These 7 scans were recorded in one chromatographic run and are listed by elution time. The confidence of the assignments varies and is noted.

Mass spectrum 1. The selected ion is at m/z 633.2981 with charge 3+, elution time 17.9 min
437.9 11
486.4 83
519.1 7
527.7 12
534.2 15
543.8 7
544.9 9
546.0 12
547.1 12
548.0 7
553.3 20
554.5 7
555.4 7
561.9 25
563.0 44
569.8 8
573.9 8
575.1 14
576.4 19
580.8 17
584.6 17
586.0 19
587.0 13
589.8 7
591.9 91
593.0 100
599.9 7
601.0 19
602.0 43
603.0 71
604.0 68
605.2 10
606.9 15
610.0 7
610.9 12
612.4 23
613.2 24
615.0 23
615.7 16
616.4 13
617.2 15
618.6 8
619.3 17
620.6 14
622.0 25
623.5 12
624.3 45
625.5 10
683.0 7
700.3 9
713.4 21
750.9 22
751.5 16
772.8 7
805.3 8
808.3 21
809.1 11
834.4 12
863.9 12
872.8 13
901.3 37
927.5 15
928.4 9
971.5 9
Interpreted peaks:
ion	m/z
y8^2+	437.9
y9^2+	486.4
y5	534.2
y11-H2O^2+	610.0
b12^2+	683.0
y12^2+	700.3
y13^2+	750.9
y14^2+	808.3
y16^2+	901.3
b8	927.5
b8 13C	928.4
y9	971.5
ID: PGQDTYQHPPKDSSGQR (confidence 0.99)
Mods: none
Formula: C79H120N26O29
Calculated monoisotopic mass: 1896.8715 Da
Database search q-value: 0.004
Protein's organism: Mus musculus

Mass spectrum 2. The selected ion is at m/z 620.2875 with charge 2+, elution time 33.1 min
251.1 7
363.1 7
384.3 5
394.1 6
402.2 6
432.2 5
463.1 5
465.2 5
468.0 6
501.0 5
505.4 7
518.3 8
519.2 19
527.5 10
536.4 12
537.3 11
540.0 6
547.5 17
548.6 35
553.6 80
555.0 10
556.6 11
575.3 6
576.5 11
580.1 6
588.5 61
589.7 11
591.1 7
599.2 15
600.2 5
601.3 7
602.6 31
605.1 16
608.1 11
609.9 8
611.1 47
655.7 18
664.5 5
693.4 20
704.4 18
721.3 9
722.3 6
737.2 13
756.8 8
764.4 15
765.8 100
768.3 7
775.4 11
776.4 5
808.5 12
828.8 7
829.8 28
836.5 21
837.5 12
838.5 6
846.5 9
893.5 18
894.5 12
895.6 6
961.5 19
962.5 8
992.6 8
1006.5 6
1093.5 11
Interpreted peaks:
ion	m/z
b3	394.1
y4	432.2
b4	465.2
b5-H2O	518.3
y5	519.2
b5	536.4
b10^2+	547.5
y10^2+	555.0
precursor-H2O^2+	611.1
a6	693.4
y6	704.4
b6	721.3
y7	775.4
y7 13C	776.4
b7	808.5
y8	846.5
y9	961.5
y9 13C	962.5
b9	1006.5
b10	1093.5
ID: MFDAAK(cam)SPTSQ (confidence 0.75)

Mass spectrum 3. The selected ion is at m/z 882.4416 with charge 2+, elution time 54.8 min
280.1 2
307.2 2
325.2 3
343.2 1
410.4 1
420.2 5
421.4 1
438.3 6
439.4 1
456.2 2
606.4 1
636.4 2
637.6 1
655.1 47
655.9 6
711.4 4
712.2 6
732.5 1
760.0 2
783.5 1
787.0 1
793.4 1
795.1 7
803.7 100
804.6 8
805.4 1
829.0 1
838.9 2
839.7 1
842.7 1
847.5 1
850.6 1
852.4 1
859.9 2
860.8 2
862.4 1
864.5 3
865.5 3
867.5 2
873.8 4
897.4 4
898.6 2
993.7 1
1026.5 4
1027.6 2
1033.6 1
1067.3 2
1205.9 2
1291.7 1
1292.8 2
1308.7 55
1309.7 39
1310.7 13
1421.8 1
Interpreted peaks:
ion	m/z
b4-H2O	325.2
b5-H2O	438.3
b5-H2O 13C	439.4
y5	636.4
y10^2+	655.1
y11^2+	711.4
y13^2+	803.7
b8	867.5
y7	897.4
y8	1026.5
y8 13C	1027.6
y10	1308.7
y10 13C	1309.7
ID: SAPSIPK(cam)ENFSC(cam)LTR (confidence 0.70)

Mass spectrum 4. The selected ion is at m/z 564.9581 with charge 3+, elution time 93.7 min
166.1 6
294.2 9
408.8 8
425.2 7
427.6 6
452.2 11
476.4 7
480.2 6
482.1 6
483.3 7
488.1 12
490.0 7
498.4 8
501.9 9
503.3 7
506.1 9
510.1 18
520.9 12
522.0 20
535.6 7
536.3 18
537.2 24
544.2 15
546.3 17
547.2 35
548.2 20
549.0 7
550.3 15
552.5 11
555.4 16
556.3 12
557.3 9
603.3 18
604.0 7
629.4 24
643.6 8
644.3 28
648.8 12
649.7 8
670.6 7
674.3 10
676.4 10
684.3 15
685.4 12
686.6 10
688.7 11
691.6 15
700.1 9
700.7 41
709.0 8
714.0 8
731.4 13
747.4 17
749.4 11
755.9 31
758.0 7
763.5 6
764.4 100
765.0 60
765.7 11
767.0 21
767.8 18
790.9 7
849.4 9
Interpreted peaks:
ion	m/z
y1	166.1
y2	294.2
y6^2+	425.2
y7^2+	482.1
b5	488.1
y4	536.3
y9^2+	603.3
b11^2+	644.3
b6	674.3
b12-H2O^2+	691.6
b12^2+	700.7
b7	731.4
b13-H2O^2+ or b13-NH3^2+	755.9
b13^2+	764.4
y6	849.4
ID: SADTLWGIQK(cam)ELQF (confidence 0.45); alternatively SADTLWGIQKE(cam)LQF (confidence 0.25)

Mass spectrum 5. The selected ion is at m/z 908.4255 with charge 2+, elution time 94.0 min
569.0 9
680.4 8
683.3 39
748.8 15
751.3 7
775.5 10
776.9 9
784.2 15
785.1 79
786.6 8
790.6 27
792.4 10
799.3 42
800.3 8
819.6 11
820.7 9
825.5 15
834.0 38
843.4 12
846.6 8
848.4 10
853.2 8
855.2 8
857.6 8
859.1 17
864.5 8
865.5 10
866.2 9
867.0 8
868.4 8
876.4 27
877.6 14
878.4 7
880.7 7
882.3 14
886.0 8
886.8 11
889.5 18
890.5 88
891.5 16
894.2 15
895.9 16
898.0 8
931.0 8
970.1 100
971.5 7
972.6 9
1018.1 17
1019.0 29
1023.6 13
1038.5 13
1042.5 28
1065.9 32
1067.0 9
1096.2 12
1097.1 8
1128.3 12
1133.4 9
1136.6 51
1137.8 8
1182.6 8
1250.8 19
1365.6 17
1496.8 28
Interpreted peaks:
ion	m/z
y6	680.4
b12^2+	683.3
y7-H2O	775.5
b14^2+	799.3
y8-H2O	846.6
y8	864.5
b9	1023.6
b10	1136.6
b11	1250.8
b12	1365.6
b13	1496.8
ID: (cam)-AISEELDHALNDMTSI (confidence 0.25); alternatively AISEELDH(cam)ALNDMTSI (confidence 0.05)

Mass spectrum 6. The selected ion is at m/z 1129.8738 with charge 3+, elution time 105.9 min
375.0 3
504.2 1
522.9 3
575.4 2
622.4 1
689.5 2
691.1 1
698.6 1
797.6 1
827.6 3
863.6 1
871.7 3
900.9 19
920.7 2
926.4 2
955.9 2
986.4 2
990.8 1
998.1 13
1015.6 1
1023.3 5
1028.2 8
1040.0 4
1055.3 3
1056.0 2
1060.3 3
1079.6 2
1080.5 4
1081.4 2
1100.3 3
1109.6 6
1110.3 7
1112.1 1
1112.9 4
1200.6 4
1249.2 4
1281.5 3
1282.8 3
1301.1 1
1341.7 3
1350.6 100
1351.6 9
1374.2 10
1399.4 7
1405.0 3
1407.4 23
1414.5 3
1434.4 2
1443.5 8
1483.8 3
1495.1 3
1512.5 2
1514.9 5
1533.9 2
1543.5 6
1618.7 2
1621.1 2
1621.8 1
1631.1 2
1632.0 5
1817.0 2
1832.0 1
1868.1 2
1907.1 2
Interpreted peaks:
ion	m/z
b3	375.0
b4	504.2
y7	827.6
y24^3+	900.9
a9	926.4
b18^2+	998.1
y24^2+	1350.6
y25^2+	1407.4
ID: C(pyrocam)C(cam)AEANPPAC(cam)YGTVLAEFQPLVEEPKNLVK (confidence 0.40)

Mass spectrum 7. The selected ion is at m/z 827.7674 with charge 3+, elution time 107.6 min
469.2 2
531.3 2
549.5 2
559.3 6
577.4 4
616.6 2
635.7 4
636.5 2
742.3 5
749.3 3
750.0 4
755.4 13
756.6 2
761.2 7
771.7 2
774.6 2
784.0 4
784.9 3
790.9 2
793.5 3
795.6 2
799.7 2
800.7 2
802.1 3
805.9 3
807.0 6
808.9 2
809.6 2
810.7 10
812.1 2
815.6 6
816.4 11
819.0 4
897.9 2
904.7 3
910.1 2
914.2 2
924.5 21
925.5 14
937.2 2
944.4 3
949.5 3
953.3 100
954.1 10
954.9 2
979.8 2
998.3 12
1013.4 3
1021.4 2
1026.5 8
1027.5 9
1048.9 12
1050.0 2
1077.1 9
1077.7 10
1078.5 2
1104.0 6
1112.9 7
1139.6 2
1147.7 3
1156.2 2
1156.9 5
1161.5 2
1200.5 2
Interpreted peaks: -
ID: unidentified

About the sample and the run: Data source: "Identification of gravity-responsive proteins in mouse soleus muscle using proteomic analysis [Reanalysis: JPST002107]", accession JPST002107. The analysed material came from Mus musculus. The sample: strain: C57BL/6J; material: soleus muscle; treatment: hypergravity. Proteins were cut into peptides with trypsin. Instrument used: LTQ Orbitrap Elite. Fragments were measured at unit resolution, so match them within 0.5 m/z.